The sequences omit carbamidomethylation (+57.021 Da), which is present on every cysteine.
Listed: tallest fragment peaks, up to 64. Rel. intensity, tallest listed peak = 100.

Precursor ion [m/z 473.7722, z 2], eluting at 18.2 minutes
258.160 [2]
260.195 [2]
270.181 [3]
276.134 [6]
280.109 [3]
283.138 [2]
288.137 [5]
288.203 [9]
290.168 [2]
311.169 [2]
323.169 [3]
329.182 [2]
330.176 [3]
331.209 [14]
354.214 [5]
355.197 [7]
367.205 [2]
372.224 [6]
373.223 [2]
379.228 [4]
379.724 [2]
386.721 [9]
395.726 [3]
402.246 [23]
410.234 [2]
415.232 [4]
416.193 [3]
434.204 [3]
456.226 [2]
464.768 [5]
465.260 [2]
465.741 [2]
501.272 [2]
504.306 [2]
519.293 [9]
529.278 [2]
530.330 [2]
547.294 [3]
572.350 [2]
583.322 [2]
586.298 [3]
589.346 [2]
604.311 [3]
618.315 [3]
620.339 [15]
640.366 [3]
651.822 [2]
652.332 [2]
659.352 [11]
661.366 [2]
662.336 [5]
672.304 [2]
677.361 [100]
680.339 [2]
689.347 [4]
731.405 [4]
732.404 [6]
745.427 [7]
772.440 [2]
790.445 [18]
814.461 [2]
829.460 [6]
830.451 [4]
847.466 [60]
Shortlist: {"VGIGTFQPK": 0.99}
Chemical formula: C44H71N11O12
Theoretical neutral mass: 945.5284 Da
Cleavages seen: 6 of 8
Peak identities:
y6: 677.361
y8: 847.466
y7: 790.445
y5: 620.339
y6-H2O: 659.352
y4: 519.293
y7-H2O^2+: 386.721
y3-NH3: 355.197
internal FQ: 276.134
y3: 372.224
y8-H2O: 829.460
prec-H2O^2+: 464.768
y3-H2O: 354.214
y8-H2O^2+: 415.232
y7^2+: 395.726
y6-H2O^2+: 330.176
b3: 270.181
internal GTFQ: 434.204
prec-NH3^2+: 465.260
internal GIGT: 329.182
y7-H2O: 772.440

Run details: Sample origin: Myxococcus xanthus. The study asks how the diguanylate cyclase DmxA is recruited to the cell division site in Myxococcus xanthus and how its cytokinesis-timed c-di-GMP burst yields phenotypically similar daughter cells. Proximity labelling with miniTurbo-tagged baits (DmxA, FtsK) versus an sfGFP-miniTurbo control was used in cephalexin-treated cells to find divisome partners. Recorded for this sample: material: cells; treatment: biotin 100 µM and cephalexin 35 µg/ml; time: 4 h; medium: 1% CTT liquid medium; extract: streptavidin enrichment of biotinylated proteins, on-bead tryptic digest. Proteins were cut into peptides with trypsin. Which instrument and fragmentation? Orbitrap Exploris 480 and HCD.